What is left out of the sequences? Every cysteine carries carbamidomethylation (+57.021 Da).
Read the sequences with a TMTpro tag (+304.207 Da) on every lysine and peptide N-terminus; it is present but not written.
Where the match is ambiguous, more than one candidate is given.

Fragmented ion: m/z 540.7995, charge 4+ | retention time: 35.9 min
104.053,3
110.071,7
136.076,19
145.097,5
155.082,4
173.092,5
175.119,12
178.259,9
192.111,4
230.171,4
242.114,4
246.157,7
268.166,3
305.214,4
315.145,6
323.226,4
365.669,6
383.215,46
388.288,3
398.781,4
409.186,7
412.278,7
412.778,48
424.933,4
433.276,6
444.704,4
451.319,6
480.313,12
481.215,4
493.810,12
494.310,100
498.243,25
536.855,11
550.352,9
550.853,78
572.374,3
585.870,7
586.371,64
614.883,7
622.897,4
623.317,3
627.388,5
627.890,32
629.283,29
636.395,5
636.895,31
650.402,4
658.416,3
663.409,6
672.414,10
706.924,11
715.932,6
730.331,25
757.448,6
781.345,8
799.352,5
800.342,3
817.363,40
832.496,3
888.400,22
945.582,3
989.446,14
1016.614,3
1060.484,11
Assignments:
y(1) 175.119
y(2) 246.157
y(3) 383.215
y(3)(2+) 192.111
y(4) 498.243
y(5) 629.283
y(5)(2+) 315.145
y(6) 730.331
y(6)(2+) 365.669
y(7) 817.363
y(7)(2+) 409.186
y(8) 888.400
y(8)(2+) 444.704
y(9) 989.446
y(10) 1060.484
b(2)(2+) 412.778
b(3)(2+) 494.310
b(4)(2+) 550.853
b(5)(2+) 586.371
b(6)(2+) 636.895
b(7)(2+) 672.414
b(8)(2+) 715.932
y(4)-17 481.215
y(7)-18 799.352
y(7)-17 800.342
b(6)-18(2+) 627.890
b(7)-18(2+) 663.409
b(8)-18(2+) 706.924
b(9)-18(2+) 757.448
int(AT-28) 145.097
int(AT-18) 155.082
int(AT) 173.092
immonium M 104.053
immonium H 110.071
immonium Y 136.076
cleaved tag 305.214
Candidate: SKYLATASTMDHAR
Conf.: near certain, 99%
Other possibilities: -
Modifications: only the fixed ones; Elemental formula: C81[13C]14H156N22[15N]4O28S; Monoisotopic mass: 2159.1654 Da; Explained intensity: 82%; Bonds covered: 12 of 13; Source protein: Myelin basic protein (Mbp, P04370); Position in protein: 144-157; Taxon: Mus musculus; Precursor neutral mass: 2159.169 Da; Residues whose order the peaks leave open: S1-K2

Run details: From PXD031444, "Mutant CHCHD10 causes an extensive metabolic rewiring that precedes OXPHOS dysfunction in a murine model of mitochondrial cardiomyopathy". The sample under study is from Mus musculus. Sample details: material: heart. Protease used: trypsin. The fragmentation method was HCD, and the measurements were made on Orbitrap Fusion Lumos.